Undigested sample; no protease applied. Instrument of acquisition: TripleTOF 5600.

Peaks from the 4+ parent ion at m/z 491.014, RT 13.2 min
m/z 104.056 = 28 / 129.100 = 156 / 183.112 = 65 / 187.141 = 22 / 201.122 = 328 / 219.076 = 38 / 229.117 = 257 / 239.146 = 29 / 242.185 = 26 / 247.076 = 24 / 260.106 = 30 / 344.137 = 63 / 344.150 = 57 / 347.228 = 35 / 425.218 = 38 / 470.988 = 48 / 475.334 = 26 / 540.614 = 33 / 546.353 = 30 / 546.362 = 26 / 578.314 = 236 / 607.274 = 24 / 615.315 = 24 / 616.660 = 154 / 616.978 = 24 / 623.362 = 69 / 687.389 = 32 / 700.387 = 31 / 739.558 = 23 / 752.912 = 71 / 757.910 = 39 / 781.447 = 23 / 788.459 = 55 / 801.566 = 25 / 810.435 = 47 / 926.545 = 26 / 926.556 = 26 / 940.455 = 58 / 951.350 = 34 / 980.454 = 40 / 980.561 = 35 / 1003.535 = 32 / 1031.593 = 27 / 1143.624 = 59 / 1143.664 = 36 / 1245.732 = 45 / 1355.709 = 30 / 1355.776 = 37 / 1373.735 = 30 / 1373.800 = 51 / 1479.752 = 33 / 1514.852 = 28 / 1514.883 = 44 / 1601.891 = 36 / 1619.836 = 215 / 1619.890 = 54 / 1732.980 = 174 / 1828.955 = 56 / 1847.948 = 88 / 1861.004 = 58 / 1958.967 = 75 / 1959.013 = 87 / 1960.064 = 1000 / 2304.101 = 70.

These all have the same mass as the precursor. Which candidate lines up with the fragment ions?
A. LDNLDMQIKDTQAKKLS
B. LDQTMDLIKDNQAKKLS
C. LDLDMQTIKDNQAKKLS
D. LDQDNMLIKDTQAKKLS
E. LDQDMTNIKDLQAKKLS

Choose C, LDLDMQTIKDNQAKKLS. Matched b and y fragment ions: 8 for A, 10 for B, 18 for C, 8 for D and 9 for E.

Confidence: near certain, 99%
Peak annotations: a_2 = 201.12 | b_2 = 229.12 | y_15+++ = 578.31 | y_14 = 1619.84 | y_15 = 1732.98 | y_16+++ = 616.66 | y_16 = 1847.95 | y_13++ = 752.91 | y_11++ = 623.36 | internal DLD = 344.15 | y_7 = 788.46 | y_12 = 1373.80 | y_14++ = 810.44 | y_11 = 1245.73 | internal DM-CO = 219.08 | y_12-H2O = 1355.78 | y_3 = 347.23 | y_14+++ = 540.61 | y_12++ = 687.39 | internal MQ = 260.11 | y_9 = 1031.59 | y_5 = 546.36 | internal IK = 242.19 | y_4 = 475.33 | internal DM = 247.08